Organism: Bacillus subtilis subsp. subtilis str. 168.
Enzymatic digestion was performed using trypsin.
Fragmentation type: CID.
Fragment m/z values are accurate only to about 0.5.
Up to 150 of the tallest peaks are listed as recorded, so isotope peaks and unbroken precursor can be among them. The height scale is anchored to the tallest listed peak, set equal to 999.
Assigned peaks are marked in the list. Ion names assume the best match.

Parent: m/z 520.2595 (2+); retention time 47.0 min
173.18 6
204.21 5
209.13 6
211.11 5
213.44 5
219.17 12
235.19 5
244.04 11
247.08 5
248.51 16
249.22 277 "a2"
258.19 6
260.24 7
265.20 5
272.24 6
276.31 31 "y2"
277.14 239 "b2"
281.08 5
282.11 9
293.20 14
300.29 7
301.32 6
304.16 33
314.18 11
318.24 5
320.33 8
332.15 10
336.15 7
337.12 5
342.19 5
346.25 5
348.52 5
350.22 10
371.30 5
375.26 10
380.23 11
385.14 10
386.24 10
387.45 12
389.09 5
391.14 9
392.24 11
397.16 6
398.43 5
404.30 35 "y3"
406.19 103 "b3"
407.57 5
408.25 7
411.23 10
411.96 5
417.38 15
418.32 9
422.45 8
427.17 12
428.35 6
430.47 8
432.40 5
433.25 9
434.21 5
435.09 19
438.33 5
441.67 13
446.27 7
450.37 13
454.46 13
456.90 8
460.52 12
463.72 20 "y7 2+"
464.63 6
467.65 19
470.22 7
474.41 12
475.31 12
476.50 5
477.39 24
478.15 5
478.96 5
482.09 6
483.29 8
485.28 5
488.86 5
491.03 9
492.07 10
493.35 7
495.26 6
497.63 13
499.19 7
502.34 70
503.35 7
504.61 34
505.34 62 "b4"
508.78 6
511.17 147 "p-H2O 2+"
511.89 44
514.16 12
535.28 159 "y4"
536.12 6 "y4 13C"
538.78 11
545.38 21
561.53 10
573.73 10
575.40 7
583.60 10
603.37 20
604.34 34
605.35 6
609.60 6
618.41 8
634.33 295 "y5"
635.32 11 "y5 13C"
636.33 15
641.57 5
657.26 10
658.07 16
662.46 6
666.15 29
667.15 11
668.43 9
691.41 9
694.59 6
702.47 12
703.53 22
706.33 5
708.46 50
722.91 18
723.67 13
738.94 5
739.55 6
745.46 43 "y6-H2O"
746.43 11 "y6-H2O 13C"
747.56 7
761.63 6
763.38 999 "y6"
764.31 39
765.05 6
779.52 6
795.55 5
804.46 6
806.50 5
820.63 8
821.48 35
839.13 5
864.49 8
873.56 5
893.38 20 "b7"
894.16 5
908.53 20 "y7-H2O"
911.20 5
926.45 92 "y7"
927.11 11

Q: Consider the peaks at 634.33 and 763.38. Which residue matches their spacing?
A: Peak-to-peak difference 129.05; matches glutamate (E), residue mass 129.04.

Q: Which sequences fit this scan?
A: LYEVMQEK [99%]